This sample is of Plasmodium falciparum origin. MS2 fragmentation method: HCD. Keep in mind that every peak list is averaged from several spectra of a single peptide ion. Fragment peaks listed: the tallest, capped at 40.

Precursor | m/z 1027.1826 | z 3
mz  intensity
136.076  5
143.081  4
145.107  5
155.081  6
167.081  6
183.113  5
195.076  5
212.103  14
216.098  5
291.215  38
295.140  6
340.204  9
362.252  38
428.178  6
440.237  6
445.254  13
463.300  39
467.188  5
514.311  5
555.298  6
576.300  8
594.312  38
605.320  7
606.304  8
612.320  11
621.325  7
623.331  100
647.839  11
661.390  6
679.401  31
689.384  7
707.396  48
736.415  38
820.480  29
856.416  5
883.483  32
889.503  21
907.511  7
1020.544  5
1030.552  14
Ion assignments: 291.215 y_1 +K[+144.1021] | 362.252 y_2 +A | 463.300 y_3 +T | 623.331 y_4 +C[+57.0215] | 736.415 y_5 +I | 883.483 y_6 +F | 1030.552 y_7 +F | 440.237 b_3 +[+144.1021]-HTG | 594.312 b_5 +PG | 707.396 b_6 +I | 820.480 b_7 +L | 907.511 b_8 +S | 555.298 b_10++ +MA | 612.320 b_11++ +N | 647.839 b_12++ +A | 605.320 y_4-H2O | 606.304 y_4-NH3 | 856.416 y_14-NH3++ | 576.300 b_5-H2O | 689.384 b_6-H2O | 889.503 b_8-H2O | 445.254 b_8-H2O++ | 1020.544 b_9-H2O | 679.401 a_6 | 155.081 internal GP | 212.103 internal PN | 216.098 internal NT | 295.140 internal FF | 145.107 cleaved tag
Call: [+144.1021]-HTGPGILSMANAGPNTNGSQFFIC[+57.0215]TAK[+144.1021], probability 99%
Modifications: an iTRAQ 4-plex tag on the N-terminus, carbamidomethylation on C24 and an iTRAQ 4-plex tag on K27
Bonds covered: 15 of 26